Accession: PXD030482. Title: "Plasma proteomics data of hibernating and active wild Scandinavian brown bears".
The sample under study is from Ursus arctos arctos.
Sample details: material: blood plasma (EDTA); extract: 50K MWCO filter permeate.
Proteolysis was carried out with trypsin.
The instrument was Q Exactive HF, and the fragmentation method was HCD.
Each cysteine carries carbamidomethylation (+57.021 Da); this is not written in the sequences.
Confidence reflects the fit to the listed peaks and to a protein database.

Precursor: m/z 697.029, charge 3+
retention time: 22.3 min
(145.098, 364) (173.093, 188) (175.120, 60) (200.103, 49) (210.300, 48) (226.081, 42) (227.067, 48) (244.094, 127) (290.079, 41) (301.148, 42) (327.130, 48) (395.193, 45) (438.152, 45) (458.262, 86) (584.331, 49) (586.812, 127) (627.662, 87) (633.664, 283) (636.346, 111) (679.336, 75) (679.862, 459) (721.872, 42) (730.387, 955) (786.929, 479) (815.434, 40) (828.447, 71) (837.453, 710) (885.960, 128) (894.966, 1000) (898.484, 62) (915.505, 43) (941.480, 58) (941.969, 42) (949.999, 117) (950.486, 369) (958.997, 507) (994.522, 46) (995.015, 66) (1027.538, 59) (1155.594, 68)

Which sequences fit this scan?
* TAQDTLTSVQESQVAQRAR 99%

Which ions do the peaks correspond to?
y(1) 175.120, y(8) 2+ 458.262, y(10) 2+ 586.812, y(11) 2+ 636.346, y(12) 2+ 679.862, y(13) 2+ 730.387, y(14) 2+ 786.929, y(15) 2+ 837.453, y(16) 2+ 894.966, y(17) 2+ 958.997, y(18) 2+ 994.522, b(2) 173.093, b(3) 301.148, y(5)-NH3 584.331, y(8)-NH3 898.484, y(9)-NH3 1027.538, y(10)-NH3 1155.594, y(13)-NH3 2+ 721.872, y(15)-H2O 2+ 828.447, y(16)-H2O 2+ 885.960, y(17)-H2O 2+ 949.999, y(17)-NH3 2+ 950.486, a(2) 145.098, int. AQ 200.103, int. QD 244.094

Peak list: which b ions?
b2 and b3.